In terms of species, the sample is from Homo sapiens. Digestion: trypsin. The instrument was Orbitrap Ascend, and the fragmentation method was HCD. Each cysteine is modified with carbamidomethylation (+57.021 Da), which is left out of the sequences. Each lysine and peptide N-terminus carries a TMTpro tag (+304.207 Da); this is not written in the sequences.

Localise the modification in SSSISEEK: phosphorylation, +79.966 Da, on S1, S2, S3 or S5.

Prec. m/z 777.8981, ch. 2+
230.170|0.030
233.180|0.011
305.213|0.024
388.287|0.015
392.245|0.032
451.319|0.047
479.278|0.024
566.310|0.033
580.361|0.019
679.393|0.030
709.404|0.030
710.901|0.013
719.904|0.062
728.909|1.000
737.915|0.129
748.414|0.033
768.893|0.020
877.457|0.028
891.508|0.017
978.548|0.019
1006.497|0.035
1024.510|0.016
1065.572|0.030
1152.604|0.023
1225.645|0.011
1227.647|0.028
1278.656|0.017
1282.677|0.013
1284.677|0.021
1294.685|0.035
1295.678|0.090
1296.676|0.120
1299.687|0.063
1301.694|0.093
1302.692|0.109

With the modification at S5, the peptide reads SSSIS[+79.9663]EEK. b3 at 566.310 and b4 at 679.393 can be matched with the modification on S5, but not with it on S3. Fits S5, not S2: b2 at 479.278, b3 at 566.310 and b4 at 679.393. Supporting ion data: b1 at 392.245, b3 at 566.310 and b4 at 679.393. Fit: S5, not S1.

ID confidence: 99%
Peaks accounted for: {"tag ion": 305.213, "b1": 392.245, "y1": 451.319, "b2": 479.278, "b3": 566.310, "y2": 580.361, "b4": 679.393, "y3": 709.404, "p-H3PO4^2": 728.909, "b5-H3PO4": 748.414, "p-H2O^2": 768.893, "b6-H3PO4": 877.457, "y5-H3PO4": 891.508, "y6-H3PO4": 978.548, "b7-H3PO4": 1006.497, "y7-H3PO4": 1065.572}